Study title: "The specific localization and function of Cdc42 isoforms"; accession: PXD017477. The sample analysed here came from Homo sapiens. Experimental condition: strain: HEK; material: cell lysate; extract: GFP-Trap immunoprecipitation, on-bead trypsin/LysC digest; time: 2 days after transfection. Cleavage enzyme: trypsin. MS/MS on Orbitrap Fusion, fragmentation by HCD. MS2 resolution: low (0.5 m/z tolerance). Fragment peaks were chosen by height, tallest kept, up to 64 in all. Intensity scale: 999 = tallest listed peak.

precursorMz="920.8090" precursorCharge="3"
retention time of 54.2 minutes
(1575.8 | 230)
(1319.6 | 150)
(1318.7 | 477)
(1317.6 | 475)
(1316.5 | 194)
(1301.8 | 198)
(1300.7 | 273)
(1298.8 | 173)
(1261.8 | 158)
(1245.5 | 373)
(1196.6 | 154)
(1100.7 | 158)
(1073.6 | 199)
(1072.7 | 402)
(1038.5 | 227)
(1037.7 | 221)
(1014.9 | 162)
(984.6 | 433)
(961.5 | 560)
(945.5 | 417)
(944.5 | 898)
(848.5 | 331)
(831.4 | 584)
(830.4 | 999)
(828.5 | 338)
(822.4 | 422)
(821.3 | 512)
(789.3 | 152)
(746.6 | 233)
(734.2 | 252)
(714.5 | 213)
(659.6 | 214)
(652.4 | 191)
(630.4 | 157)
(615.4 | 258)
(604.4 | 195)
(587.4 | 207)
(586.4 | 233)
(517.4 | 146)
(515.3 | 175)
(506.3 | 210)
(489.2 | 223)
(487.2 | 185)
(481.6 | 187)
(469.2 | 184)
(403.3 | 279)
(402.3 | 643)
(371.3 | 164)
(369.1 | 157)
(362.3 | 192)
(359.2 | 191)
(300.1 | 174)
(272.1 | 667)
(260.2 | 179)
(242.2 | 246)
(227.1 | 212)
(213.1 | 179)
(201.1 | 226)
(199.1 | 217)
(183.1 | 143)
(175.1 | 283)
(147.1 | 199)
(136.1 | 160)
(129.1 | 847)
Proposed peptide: RDPPNGPNLPMATVDIKNPEITTNR
Confidence in the match: 99%
Modified residues: none; Precursor mass error: +1.0 ppm; Bond coverage: 13 of 24; Protein match: Actin nucleation-promoting factor WASL (WASL, O00401); Location: 149-173; Protein's organism: Homo sapiens; Residues whose order the peaks leave open: R1-D2, P4-P7, P10-V14, I21-N24
Annotation: 129.1 (a1); 175.1 (y1); 272.1 (b2); 369.1 (b3); 481.6 (b9^2); 586.4 (y5-H2O or b11-H2O^2); 604.4 (y5); 734.2 (b7); 830.4 (y7); 831.4 (y7 iso1); 848.5 (b8); 944.5 (y8); 945.5 (y8 iso1); 961.5 (b9); 1014.9 (b19^2); 1072.7 (y9); 1073.6 (y9 iso1); 1196.6 (y22^2); 1245.5 (y23^2); 1300.7 (y11); 1301.8 (y11 iso1); 1575.8 (b15)